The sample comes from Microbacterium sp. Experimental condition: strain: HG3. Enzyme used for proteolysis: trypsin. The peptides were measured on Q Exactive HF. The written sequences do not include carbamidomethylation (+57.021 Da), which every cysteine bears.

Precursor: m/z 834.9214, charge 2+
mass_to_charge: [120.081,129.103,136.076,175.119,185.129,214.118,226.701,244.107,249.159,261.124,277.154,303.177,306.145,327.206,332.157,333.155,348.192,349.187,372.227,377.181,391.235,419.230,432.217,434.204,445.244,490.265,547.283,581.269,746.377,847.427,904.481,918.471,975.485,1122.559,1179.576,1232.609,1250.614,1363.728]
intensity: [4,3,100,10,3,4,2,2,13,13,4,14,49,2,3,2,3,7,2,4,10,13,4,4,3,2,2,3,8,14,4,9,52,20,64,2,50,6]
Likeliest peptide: AAYIAGFGATSNLEAGR (confidence 99%)
PTMs: none; Formula: C73H113N21O24; Theoretical neutral mass: 1667.8267 Da; Precursor error: +0.9 ppm; Share of listed intensity explained: 89%; Cleavages seen: 11 of 16; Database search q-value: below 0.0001; Measured neutral mass: 1667.828 Da
Annotation: 120.081 is Imm-F | 136.076 is Imm-Y | 175.119 is y1 | 185.129 is int IA | 249.159 is int YI-28 | 277.154 is int YI | 303.177 is y3 | 306.145 is b3 | 333.155 is int AGFG | 348.192 is int AYI | 377.181 is int FGAT | 391.235 is a4 | 419.230 is b4 | 432.217 is y4 | 490.265 is b5 | 547.283 is b6 | 746.377 is y7 | 847.427 is y8 | 918.471 is y9 | 975.485 is y10 | 1122.559 is y11 | 1179.576 is y12 | 1232.609 is y13-18 | 1250.614 is y13